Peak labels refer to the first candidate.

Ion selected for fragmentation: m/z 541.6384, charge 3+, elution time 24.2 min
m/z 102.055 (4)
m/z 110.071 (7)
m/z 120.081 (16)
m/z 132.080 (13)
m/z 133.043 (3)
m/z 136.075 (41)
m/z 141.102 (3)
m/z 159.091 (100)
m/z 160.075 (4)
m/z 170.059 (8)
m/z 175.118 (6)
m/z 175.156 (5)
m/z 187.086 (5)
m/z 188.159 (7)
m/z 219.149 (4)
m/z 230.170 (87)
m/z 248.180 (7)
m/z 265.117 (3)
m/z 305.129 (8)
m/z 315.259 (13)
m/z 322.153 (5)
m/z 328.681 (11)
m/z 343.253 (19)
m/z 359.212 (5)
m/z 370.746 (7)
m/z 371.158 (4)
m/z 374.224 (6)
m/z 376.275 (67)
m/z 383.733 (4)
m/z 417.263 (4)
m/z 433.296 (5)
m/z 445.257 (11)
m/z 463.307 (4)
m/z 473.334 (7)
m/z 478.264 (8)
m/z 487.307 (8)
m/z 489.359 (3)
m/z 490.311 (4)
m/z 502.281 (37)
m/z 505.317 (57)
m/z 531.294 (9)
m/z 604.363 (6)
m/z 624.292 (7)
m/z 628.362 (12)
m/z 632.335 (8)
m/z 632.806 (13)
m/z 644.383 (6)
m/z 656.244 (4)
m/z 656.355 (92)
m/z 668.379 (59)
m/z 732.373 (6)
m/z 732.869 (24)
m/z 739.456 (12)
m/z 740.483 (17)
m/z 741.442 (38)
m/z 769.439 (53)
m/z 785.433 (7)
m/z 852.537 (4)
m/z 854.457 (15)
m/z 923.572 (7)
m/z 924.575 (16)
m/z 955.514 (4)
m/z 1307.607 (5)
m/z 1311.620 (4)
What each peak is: y1 at 376.275, y2 at 505.317, y3 at 668.379, y4 at 854.457, b2 at 374.224, b3 at 445.257, b4 at 502.281, b6 at 656.355, b7 at 769.439, b8 at 955.514, y2-H2O at 487.307, a3 at 417.263, a6 at 628.362, a7 at 741.442, E immonium at 102.055, Y immonium at 136.075, W immonium at 159.091, intact tag at 230.170
Proposed peptides:
#1 [+229.1629]-GSAGPGLWYEK[+229.1629], probability 99%
Calculated monoisotopic mass: 1621.8870 Da
Precursor error: +3.9 ppm
Species: Gallus gallus
Precursor neutral mass: 1621.893 Da

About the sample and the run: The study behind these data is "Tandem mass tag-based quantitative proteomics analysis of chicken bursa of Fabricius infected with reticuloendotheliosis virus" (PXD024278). The sample analysed here came from Gallus gallus. Conditions of this sample: strain: specific-pathogen-free chicken; material: bursa of Fabricius; fraction: 5. Enzyme: trypsin. Instrument: Q Exactive Plus, HCD.